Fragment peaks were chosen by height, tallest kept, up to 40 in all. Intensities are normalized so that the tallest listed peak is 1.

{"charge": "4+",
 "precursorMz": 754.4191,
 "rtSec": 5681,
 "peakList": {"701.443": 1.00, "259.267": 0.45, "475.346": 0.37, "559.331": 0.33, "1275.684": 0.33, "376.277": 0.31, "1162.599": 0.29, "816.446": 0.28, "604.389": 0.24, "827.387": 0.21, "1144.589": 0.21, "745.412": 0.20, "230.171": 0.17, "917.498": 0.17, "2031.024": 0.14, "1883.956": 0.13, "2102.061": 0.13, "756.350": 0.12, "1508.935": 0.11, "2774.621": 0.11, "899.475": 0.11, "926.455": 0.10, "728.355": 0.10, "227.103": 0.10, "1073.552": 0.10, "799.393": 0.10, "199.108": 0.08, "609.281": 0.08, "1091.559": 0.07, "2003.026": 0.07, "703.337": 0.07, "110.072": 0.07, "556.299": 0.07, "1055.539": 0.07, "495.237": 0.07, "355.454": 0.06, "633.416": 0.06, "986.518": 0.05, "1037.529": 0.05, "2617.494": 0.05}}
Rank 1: (tmt)-TLDWATSSAIPPHYNFAVLPEVK(tmt)
Confidence: 90%
Molecular formula: C136[13C]8H218N30[15N]2O38
Calculated mass: 3013.6319 Da
Mass error: +5.1 ppm
Share of listed intensity explained: 75%
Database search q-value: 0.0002
From protein: Quinol oxidase subunit 1 (qoxB, P34956)
Position in protein: 534-556
Taxon: Bacillus subtilis
Precursor neutral mass: 3013.647 Da
Order not shown by the fragments: T1-D3, P11-N15, V18-L19
Identified fragments: [(376.277, "y1"), (475.346, "y2"), (604.389, "y3"), (701.443, "y4"), (559.331, "b3"), (745.412, "b4"), (816.446, "b5"), (917.498, "b6"), (1091.559, "b8"), (1162.599, "b9"), (1275.684, "b10"), (1883.956, "b15"), (2031.024, "b16"), (2102.061, "b17"), (986.518, "b7-H2O"), (1073.552, "b8-H2O"), (1144.589, "b9-H2O"), (2003.026, "a16"), (199.108, "internal-PE-CO"), (227.103, "internal-PE"), (495.237, "internal-PPHY"), (609.281, "internal-PPHYN"), (756.350, "internal-PPHYNF"), (110.072, "imm. H"), (230.171, "cleaved tag")]

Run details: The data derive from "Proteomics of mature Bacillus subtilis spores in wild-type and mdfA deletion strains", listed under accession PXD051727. The sample derives from Bacillus subtilis PY79. The sample: strain: PY79; material: mature spores; extract: high pH reversed-phase peptide fraction; fraction: 7. Peptides were generated by digestion with trypsin. For these measurements the instrument was Orbitrap Fusion.